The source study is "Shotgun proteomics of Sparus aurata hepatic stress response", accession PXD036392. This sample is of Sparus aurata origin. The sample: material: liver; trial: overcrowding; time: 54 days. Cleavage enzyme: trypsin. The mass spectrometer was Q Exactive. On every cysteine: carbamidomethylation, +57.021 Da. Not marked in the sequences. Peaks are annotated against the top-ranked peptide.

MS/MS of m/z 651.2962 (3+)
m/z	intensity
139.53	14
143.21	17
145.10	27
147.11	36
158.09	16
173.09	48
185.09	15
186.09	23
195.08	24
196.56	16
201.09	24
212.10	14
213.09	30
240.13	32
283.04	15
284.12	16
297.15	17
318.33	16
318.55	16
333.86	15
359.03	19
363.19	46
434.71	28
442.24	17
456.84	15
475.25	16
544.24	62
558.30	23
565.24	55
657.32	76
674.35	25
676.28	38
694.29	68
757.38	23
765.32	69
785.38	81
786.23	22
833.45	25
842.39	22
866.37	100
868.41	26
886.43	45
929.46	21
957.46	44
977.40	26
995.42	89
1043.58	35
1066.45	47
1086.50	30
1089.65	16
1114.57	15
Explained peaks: 866.37 = y8, 995.42 = y9, 785.38 = b6, 657.32 = b5, 765.32 = y7, 694.29 = y6, 544.24 = b4, 565.24 = y5, 173.09 = y3-H2O++, 1066.45 = y10, 363.19 = y3, 886.43 = b7, 957.46 = b8, 676.28 = y6-H2O, 147.11 = y1, 1086.50 = b9, 434.71 = b7-H2O++, 868.41 = b7-H2O, 977.40 = y9-H2O, 201.09 = int. AE, 757.38 = a6, 929.46 = a8
Peptide call: EREELQTAETAESDSEK
Match confidence: secure
Monoisotopic mass: 1950.8654 Da; Cleavages seen: 11 of 16; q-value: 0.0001; From protein: Family with sequence similarity 114 member A2 (FAM114A2, A0A671TR95); Protein's organism: Sparus aurata; Order not shown by the fragments: E1-E4, S13-D14, S15-E16